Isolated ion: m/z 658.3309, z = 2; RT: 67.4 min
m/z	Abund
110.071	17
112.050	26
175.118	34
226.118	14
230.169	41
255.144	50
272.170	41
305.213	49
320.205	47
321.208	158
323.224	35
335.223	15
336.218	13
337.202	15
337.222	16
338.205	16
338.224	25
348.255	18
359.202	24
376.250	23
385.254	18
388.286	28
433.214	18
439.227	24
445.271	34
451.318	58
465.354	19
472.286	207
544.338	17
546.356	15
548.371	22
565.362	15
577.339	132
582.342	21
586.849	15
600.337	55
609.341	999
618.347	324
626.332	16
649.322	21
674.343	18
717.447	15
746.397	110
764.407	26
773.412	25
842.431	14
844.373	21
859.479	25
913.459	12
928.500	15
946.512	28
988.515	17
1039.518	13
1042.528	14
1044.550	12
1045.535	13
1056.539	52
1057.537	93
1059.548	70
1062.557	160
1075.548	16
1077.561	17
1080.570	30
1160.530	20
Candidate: [TMTpro]-AS[Phospho]VSDLSPR
Certainty: almost certain
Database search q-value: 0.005; Neutral mass: 1314.647 Da
Peak assignments: y1 175.118, y2 272.170, y3 359.202, y4 472.286, y6 674.343, y7 773.412, b1 376.250, b5 844.373, y2-NH3 255.144, y8-H3PO4 842.431, b2-H3PO4 445.271, b3-H3PO4 544.338, b5-H3PO4 746.397, b6-H3PO4 859.479, b7-H3PO4 946.512, a1 348.255, parent-H3PO4++ 609.341, parent-H2O++ 649.322, tag ion 305.213

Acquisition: Sample details: fraction: 1. The sample was digested using trypsin. Which fragmentation method? HCD.